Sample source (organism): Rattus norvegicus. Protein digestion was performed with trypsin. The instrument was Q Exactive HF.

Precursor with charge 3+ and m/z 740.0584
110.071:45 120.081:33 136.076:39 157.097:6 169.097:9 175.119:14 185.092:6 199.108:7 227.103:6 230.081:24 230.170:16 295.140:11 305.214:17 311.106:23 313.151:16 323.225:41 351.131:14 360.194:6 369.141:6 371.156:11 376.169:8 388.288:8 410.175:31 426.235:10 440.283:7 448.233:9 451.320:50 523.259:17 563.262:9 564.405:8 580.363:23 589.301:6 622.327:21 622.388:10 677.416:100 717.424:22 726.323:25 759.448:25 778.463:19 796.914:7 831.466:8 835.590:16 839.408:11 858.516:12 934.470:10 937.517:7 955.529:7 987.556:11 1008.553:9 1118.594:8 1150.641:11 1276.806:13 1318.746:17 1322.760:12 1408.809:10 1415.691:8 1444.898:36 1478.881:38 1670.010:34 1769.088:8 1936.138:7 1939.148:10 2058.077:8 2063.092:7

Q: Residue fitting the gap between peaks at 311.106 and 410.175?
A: The step is 99.069; valine (V) has residue mass 99.068 and matches it.

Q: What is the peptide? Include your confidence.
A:
- YM[Oxidation]VLVPSQLYTETPEK[TMTpro] [confident]

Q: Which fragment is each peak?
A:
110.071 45 ?
120.081 33 ?
136.076 39 Y immonium
157.097 6 ?
169.097 9 ?
175.119 14 ?
185.092 6 ?
199.108 7 ?
227.103 6 ?
230.081 24 ?
230.170 16 ?
295.140 11 int(PSQ-18)
305.214 17 whole tag
311.106 23 b2
313.151 16 int(PSQ)
323.225 41 ?
351.131 14 ?
360.194 6 int(M[Oxidation]VL)
369.141 6 ?
371.156 11 ?
376.169 8 ?
388.288 8 ?
410.175 31 b3
426.235 10 int(PSQL)
440.283 7 ?
448.233 9 ?
451.320 50 y1
523.259 17 b4
563.262 9 ?
564.405 8 ?
580.363 23 y2
589.301 6 int(PSQLY)
622.327 21 b5
622.388 10 ?
677.416 100 y3
717.424 22 ?
726.323 25 ?
759.448 25 ?
778.463 19 y4
796.914 7 ?
831.466 8 ?
835.590 16 ?
839.408 11 ?
858.516 12 ?
934.470 10 b8
937.517 7 ?
955.529 7 ?
987.556 11 ?
1008.553 9 y6
1118.594 8 ?
1150.641 11 ?
1276.806 13 ?
1318.746 17 ?
1322.760 12 ?
1408.809 10 ?
1415.691 8 ?
1444.898 36 ?
1478.881 38 ?
1670.010 34 ?
1769.088 8 ?
1936.138 7 ?
1939.148 10 ?
2058.077 8 ?
2063.092 7 ?

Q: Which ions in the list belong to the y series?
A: y1, y2, y3, y4 and y6.

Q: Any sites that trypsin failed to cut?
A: It has none.

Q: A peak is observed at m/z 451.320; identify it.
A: You are looking at y1 at m/z 451.320, which corresponds to the last residue (K), charge 1+.

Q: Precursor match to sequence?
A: The mass error is -1.3 ppm, as the calculated m/z is 740.0594.